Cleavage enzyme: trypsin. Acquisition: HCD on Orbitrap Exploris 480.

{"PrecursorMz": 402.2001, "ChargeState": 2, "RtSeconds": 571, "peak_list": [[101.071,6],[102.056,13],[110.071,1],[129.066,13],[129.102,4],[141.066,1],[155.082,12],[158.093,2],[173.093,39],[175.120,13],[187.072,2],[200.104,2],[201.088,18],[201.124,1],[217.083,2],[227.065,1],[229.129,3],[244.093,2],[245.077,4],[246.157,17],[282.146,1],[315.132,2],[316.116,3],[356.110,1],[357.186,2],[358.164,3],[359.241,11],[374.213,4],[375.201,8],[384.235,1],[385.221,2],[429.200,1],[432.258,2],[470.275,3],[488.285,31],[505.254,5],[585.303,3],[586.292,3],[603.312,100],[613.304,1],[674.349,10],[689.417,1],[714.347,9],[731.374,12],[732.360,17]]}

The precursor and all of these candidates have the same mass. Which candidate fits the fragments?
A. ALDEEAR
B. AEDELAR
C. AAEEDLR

B. Matched b and y fragment ions: 5 for A, 8 for B and 2 for C.

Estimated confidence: very high, 99%
Assigned peaks: imm. E = 102.056; y1-NH3+ = 158.093; a2+ = 173.093; y1+ = 175.120; b2+ = 201.088; internal ED-CO = 217.083; internal ED-H2O = 227.065; y2-NH3+ = 229.129; internal ED = 245.077; y2+ = 246.157; b3+ = 316.116; y6-NH3++ = 358.164; y3+ = 359.241; internal DELA = 429.200; y4-H2O+ = 470.275; y4+ = 488.285; y5-H2O+ = 585.303; y5-NH3+ = 586.292; y5+ = 603.312; y6-H2O+ = 714.347; y6+ = 732.360
Another precursor seems to contribute: AGADLEAR, charge 2, m/z 401.71; its peaks: b2+ = 129.066; b3+ = 200.104; b4+ = 315.132; y3+ = 375.201; y6+ = 674.349; y7+ = 731.374